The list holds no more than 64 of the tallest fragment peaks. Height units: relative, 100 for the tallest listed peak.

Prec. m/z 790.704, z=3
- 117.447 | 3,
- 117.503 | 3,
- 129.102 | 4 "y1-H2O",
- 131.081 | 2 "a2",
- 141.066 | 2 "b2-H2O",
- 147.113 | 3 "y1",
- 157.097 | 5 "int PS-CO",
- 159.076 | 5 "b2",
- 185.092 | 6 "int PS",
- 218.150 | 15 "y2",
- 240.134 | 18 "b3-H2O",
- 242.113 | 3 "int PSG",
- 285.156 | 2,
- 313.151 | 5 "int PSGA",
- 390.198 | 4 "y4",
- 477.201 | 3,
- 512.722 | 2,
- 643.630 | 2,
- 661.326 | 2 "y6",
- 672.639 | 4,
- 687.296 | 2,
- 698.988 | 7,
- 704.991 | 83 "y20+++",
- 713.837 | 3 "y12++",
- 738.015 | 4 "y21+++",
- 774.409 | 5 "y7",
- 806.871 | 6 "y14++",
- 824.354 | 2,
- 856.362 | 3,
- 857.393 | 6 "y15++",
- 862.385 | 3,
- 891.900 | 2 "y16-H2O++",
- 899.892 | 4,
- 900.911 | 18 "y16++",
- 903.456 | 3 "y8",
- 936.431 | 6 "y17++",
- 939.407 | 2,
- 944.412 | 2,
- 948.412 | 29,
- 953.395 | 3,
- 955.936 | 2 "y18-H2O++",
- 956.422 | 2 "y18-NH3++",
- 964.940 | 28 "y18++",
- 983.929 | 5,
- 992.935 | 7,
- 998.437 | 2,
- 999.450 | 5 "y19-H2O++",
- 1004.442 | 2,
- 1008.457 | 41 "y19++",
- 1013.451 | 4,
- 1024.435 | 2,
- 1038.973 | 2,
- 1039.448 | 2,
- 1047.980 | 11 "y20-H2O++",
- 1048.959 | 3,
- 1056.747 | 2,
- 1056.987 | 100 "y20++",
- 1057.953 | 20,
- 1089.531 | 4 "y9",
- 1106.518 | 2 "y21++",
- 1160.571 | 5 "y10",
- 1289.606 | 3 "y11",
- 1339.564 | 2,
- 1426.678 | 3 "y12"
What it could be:
1. ASVPSGASTGEHEAWELRDGDAK | high
Modifications: none
Intensity explained: 76%
Backbone bonds with an ion: 18 of 22
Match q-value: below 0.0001
Precursor neutral mass: 2369.090 Da
Stretches of unproven order: A1-S2, G10-E11, R18-D19, G20-D21

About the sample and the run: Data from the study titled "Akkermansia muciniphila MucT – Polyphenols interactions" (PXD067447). The sample derives from Akkermansia muciniphila ATCC BAA-835. Sample conditions: strain: MucT (ATCC BAA-835); material: cells; medium: basal medium; treatment: vehicle control; time: 21 h. The peptides result from digestion with trypsin. MS2 spectra: HCD, acquired on Orbitrap Exploris 480.